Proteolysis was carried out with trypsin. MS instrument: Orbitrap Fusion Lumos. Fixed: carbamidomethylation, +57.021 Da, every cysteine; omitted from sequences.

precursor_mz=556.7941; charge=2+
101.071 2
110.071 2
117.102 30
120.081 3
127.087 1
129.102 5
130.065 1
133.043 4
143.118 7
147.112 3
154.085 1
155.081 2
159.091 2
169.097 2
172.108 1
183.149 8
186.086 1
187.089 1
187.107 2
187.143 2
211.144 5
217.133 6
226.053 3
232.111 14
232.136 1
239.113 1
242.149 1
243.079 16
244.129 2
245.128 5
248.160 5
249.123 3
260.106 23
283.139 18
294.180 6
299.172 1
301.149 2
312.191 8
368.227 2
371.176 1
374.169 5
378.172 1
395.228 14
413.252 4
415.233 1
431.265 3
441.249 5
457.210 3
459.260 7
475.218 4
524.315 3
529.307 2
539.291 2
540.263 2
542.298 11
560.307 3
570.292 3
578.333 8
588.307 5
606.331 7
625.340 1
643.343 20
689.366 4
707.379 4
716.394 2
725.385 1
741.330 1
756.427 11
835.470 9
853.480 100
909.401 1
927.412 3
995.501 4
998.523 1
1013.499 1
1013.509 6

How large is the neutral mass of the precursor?
With 1.00728 as the proton mass, (m/z − 1.00728) × 2 = 1111.574 Da.

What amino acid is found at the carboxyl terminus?
It is lysine (K).

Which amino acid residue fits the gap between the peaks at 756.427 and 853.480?
Gap: 97.053 | Match: proline (P) | Residue mass: 97.053

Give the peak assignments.
y(1) +K = 147.11 | y(2) +T = 248.16 | y(3) +F = 395.23 | y(4) +F = 542.30 | y(5) +T = 643.34 | y(6) +L = 756.43 | y(7) +P = 853.48 | y(8) +C = 1013.51 | b(2) +VC = 260.11 | y(1)-18 = 129.10 | y(7)-18 = 835.47 | y(8)-18 = 995.50 | a(2) = 232.11 | int(PL-28) = 183.15 | int(PL) = 211.14 | int(TF) = 249.12 | int(PLT-18) = 294.18 | int(PLT) = 312.19 | int(CPL) = 371.18 | int(PLTF) = 459.26 | int(PLTFF) = 606.33 | int(PLTFFT) = 707.38 | F immonium = 120.08 | C(cam) immonium = 133.04

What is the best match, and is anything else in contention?
VCPLTFFTK
Match probability: 99%
Also possible: none found

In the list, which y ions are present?
y1, y2, y3, y4, y5, y6, y7 and y8.